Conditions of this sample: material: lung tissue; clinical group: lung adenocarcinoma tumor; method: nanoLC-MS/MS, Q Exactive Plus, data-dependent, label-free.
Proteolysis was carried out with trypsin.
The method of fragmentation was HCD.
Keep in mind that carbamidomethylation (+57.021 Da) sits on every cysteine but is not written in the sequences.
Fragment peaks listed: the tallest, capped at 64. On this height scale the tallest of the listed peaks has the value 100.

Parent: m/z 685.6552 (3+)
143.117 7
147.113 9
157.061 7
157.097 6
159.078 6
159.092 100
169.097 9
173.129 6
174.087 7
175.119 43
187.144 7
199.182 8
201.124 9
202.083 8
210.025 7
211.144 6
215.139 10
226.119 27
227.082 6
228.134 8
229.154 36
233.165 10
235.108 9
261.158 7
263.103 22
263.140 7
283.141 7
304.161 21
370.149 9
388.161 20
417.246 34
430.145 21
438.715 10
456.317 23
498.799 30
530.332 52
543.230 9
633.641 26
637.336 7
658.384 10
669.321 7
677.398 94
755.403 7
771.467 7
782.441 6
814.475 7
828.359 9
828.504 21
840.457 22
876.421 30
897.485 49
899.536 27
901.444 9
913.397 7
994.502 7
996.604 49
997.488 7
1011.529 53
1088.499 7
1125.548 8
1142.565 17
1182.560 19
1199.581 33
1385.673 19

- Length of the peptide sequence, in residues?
  Number of residues: 17.

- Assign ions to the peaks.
  y1 +R = 175.119, y2 +E = 304.161, y3 +I = 417.246, y4 +L = 530.332, y5 +F = 677.398, y6 +Y = 840.457, y7 +G = 897.485, y8 +N = 1011.529, y9 +M = 1142.565, y10 +G = 1199.581, y11 +W = 1385.673, b2 +NS = 202.083, b3 +W = 388.161, b8 = 913.397, y8-NH3 = 994.502, y9-NH3 = 1125.548, y10-NH3 = 1182.560, b3-H2O = 370.149, a2 = 174.087, internal PQ = 226.119, internal FL-CO = 233.165, internal FL = 261.158, internal GPQ = 283.141, W immonium = 159.092

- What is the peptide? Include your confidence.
  NSWGPQWGMNGYFLIER 0.99

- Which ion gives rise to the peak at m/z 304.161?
  Ion y2 is the peak at m/z 304.161: the last 2 residues (ER), charge 1+.

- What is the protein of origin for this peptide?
  Pro-cathepsin H (CTSH, P09668), residues 301 to 317.

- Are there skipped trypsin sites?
  Zero missed sites.

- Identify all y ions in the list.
  y1, y2, y3, y4, y5, y6, y7, y8, y9, y10 and y11.